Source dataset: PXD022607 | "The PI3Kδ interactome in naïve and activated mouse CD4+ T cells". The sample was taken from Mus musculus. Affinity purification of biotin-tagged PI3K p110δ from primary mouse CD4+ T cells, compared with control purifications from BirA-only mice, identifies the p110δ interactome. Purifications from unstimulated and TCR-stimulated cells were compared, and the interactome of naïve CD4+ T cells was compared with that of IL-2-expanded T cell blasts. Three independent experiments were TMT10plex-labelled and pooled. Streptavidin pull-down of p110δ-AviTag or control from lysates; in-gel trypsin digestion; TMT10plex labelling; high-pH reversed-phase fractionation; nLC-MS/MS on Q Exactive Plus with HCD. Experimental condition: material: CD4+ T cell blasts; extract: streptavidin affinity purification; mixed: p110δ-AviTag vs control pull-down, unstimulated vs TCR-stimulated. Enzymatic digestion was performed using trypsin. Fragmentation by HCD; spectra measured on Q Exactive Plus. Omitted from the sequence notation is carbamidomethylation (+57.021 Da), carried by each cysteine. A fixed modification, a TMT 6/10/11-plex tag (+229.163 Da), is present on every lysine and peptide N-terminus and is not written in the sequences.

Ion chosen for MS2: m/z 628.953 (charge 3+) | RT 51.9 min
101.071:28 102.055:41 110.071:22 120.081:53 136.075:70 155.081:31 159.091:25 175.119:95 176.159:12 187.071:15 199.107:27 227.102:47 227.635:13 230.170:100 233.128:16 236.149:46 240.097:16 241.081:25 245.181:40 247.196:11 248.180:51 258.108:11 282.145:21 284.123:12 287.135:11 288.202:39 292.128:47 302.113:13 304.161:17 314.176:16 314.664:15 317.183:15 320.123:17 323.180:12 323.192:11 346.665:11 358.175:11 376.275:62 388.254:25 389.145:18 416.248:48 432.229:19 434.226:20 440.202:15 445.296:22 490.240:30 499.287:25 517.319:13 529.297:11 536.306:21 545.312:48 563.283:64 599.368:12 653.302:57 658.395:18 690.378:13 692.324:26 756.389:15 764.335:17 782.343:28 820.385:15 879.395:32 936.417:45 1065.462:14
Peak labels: y1 +R at 175.119 | y2 +E at 304.161 | y3 +W at 490.240 | y4 +Y at 653.302 | y5 +E at 782.343 | y6 +P at 879.395 | y6^2 at 440.202 | y7 +G at 936.417 | y8 +E at 1065.462 | b1 +W at 416.248 | b2 +M(+15.99) at 563.283 | b3 +E at 692.324 | b4 +Q at 820.385 | y2-17 at 287.135 | y5-18 at 764.335 | b2-64 at 499.287 | b4-64 at 756.389 | a1 at 388.254 | internal EGP at 284.123 | Q immonium at 101.071 | E immonium at 102.055 | Y immonium at 136.075 | W immonium at 159.091 | intact tag at 230.170
Leading candidate: WM(+15.99)EQEGPEYWER - 0.99
Molecular formula: C82[13C]4H118N19[15N]O26S
Calculated monoisotopic mass: 1883.8351 Da
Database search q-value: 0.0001
Neutral mass: 1883.837 Da
Stretches of unproven order: none